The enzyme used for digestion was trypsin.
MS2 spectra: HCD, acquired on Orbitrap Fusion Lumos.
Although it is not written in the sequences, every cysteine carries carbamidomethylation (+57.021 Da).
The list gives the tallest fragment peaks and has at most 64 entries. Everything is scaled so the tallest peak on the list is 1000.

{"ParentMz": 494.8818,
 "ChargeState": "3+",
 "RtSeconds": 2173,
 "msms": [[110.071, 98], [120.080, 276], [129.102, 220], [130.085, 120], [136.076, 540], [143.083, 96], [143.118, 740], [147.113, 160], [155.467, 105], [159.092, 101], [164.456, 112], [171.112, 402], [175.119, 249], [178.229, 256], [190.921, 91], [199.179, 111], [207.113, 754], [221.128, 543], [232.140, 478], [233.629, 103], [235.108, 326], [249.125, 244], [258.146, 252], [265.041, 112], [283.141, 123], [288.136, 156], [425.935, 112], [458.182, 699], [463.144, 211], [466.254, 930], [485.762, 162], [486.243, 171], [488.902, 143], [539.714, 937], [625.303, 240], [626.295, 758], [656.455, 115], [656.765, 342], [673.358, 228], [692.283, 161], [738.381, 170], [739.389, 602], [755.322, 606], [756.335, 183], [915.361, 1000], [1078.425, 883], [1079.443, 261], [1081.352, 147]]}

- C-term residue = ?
  R, that is, arginine.

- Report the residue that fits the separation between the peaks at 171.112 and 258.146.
  Peak-to-peak difference 87.034; matches serine (S), residue mass 87.032.

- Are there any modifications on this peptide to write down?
  Modifications to report: none.

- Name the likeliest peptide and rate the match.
  VASFYCECPHGR
ID confidence: secure, 99%

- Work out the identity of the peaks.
  y7 915.361; y8++ 539.714; y4 466.254; y8 1078.425; y5 626.295; int(SF-CO) 207.113; a2 143.118; y7++ 458.182; y6 755.322; Y immonium 136.076; y2 232.140; b2 171.112; y10++ 656.765; int(SF) 235.108; F immonium 120.080; b3 258.146; y1 175.119; y11++ 692.283; y4++ 233.629; H immonium 110.071

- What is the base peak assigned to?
  The ion observed at m/z 915.361 is y7. It represents the last 7 residues (CECPHGR), charge 1+.